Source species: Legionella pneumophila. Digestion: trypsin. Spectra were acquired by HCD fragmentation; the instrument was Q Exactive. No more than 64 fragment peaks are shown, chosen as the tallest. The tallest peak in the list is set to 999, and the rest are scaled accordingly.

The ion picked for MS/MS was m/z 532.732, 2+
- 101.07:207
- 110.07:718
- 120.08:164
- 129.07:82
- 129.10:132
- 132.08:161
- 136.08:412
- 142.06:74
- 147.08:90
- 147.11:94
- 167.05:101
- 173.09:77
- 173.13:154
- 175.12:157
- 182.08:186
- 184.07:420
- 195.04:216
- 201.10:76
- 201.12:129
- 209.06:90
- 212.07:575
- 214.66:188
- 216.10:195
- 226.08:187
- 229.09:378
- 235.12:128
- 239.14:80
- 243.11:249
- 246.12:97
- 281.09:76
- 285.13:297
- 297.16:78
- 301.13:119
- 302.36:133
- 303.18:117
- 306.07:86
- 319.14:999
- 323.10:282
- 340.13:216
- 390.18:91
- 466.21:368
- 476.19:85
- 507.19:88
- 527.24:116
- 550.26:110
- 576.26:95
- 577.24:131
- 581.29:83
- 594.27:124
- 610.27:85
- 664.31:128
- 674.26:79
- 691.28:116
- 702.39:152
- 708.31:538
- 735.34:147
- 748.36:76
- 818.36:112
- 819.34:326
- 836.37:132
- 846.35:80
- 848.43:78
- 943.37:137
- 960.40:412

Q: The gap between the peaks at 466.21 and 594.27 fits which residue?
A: Peak-to-peak difference 128.06; matches glutamine (Q), residue mass 128.06.

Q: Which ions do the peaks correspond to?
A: y1 = 182.08, y2 = 319.14, y3 = 466.21, y4 = 594.27, y5 = 708.31, y6 = 836.37, b2 = 229.09, y2-H2O = 301.13, y4-H2O = 576.26, y4-NH3 = 577.24, y5-NH3 = 691.28, y6-NH3 = 819.34, b2-NH3 = 212.07, b3-NH3 = 340.13, a2 = 201.10, int NQ = 243.11, int FH = 285.13, int NQF = 390.18, int NQFH = 527.24, immonium Q = 101.07, immonium H = 110.07, immonium F = 120.08, immonium Y = 136.08

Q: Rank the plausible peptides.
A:
1) NNQNQFHY (confidence 99%)

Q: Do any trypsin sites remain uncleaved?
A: None.